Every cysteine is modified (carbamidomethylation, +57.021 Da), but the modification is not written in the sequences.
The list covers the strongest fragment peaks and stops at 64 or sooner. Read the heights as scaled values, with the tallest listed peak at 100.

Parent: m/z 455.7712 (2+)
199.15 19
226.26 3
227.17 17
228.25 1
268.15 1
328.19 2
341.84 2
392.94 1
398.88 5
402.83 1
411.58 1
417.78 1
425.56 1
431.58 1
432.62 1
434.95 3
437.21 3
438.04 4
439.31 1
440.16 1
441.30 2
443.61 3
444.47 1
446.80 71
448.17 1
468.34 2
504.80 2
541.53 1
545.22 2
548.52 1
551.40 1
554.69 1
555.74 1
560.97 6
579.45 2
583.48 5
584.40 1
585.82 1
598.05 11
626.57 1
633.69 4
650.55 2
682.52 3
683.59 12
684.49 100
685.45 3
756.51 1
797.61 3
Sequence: LITDIEAK[Label:13C(6)15N(2)], 0.99
Mods: a heavy SILAC label on K8 | Monoisotopic mass: 909.5262 Da | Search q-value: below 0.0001 | Protein: ATP synthase gamma chain (atpG, A6QIU8) | Residues: 99-106 | Species: Staphylococcus aureus | Precursor neutral mass: 909.528 Da
Interpreted peaks:
a2+	199.15
y2+	226.26
b2+	227.17
b3+	328.19
precursor-H2O++	446.80
y4+	468.34
y5+	583.48
y5+ isotope	584.40
y6+	684.49
y7+	797.61

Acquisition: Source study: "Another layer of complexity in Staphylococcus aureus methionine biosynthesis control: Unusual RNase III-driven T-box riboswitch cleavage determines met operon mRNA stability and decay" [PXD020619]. Source organism: Staphylococcus aureus subsp. aureus str. Newman. Proteins were digested with trypsin. Method used for fragmentation: CID. Fragment masses are of low resolution, good to about 0.5 m/z.